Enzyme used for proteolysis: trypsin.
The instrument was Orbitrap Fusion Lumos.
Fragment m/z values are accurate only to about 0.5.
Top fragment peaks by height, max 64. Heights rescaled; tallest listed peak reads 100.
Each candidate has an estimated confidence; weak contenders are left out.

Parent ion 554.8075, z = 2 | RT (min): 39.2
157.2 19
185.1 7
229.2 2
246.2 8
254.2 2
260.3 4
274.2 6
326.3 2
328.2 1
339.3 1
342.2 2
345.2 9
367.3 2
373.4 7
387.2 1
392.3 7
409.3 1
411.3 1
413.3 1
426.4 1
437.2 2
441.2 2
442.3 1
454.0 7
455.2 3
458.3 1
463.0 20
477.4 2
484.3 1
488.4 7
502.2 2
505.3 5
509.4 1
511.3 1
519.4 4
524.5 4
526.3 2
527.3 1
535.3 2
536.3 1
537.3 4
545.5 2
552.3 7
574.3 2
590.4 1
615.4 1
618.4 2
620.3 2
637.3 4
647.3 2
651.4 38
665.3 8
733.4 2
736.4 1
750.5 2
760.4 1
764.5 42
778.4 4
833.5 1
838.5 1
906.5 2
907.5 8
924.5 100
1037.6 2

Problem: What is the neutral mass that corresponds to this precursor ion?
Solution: 1107.600 Da, which is the difference m/z − 1.00728 multiplied by 2.

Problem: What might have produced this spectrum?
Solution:
- ALC[+57.0215]LYDLLK - very strong, 99%

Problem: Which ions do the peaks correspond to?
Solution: 924.5 is y7, 764.5 is y6, 651.4 is y5, 463.0 is y7(2+), 157.2 is a2, 345.2 is b3, 907.5 is y7-NH3, 488.4 is y4, 185.1 is b2, 373.4 is y3, 519.4 is y8(2+), 260.3 is y2, 1037.6 is y8, 906.5 is y7-H2O

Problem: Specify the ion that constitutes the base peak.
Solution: What appears at m/z 924.5 is y7, namely the last 7 residues (CLYDLLK), charge 1+.

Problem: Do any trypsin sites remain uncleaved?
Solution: None present.

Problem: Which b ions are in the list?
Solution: b2 and b3.